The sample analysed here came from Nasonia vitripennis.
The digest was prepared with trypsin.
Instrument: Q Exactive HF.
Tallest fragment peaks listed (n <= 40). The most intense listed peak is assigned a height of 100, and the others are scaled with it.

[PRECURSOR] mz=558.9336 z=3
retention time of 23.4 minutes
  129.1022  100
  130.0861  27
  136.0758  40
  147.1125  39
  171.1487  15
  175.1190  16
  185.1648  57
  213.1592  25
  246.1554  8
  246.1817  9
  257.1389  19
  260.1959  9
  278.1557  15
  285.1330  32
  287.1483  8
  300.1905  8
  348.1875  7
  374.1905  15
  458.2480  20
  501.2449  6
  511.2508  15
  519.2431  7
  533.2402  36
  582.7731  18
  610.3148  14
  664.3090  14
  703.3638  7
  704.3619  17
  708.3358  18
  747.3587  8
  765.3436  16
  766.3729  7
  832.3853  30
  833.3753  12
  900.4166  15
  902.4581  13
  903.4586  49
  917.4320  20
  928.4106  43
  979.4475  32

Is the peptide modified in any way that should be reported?
No, none.

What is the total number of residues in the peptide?
Length: 13 residues.

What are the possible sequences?
DRTQYTYHVYSNK (prob. 99%)

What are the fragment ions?
147.1125 y1; 348.1875 y3; 511.2508 y4; 610.3148 y5; 374.1905 y6++; 501.2449 b4; 664.3090 b5; 765.3436 b6; 928.4106 b7; 533.2402 b8++; 582.7731 b9++; 129.1022 y1-H2O; 130.0861 y1-NH3; 900.4166 a7; 136.0758 imm. Y

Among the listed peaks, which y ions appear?
y1, y3, y4, y5 and y6.

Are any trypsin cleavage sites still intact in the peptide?
The number of missed sites is 1: after R2.

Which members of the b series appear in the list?
b4, b5, b6, b7, b8 and b9.